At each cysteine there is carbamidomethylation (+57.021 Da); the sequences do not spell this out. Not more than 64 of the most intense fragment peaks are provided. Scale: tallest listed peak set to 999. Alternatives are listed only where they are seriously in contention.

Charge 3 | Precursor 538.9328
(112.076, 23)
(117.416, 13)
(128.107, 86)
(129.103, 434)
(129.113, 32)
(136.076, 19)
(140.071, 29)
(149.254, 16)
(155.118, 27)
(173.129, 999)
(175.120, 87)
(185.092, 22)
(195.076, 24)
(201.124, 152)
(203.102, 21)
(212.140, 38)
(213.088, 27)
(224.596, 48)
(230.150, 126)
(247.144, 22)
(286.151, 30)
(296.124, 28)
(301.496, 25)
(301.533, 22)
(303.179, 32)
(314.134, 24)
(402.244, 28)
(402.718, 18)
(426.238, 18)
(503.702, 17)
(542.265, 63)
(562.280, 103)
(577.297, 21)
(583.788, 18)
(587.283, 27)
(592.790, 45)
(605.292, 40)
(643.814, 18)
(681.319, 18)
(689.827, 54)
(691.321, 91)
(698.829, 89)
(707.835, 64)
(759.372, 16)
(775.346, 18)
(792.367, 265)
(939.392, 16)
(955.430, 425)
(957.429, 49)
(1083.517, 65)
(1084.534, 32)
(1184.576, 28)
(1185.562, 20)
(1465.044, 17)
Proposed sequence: TVETTKYTECVQR
Confidence: 0.99
Modifications: only the fixed ones | Formula: C67H111N19O25S | Monoisotopic mass: 1613.7719 Da | Intensity explained: 70% | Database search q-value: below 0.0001 | Measured neutral mass: 1613.777 Da | Order not shown by the fragments: T1-V2, E3-T4
Assignments: 129.113 immonium R; 136.076 immonium Y; 173.129 a2; 175.120 y1; 185.092 int TT-H2O; 201.124 b2; 203.102 int TT; 212.140 int TK-H2O; 230.150 int TK; 286.151 y2-NH3; 303.179 y2; 402.244 y3; 542.265 y8++; 562.280 y4; 583.788 y9-H2O++; 592.790 y9++; 691.321 y5; 698.829 y11-H2O++; 707.835 y11++; 775.346 y6-NH3; 792.367 y6; 955.430 y7; 1083.517 y8; 1184.576 y9

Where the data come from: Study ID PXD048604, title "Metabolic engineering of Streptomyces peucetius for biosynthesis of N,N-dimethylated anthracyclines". The sample derives from Streptomyces peucetius subsp. caesius. Protein digestion was performed with trypsin. MS2 spectra: HCD, acquired on Q Exactive HF.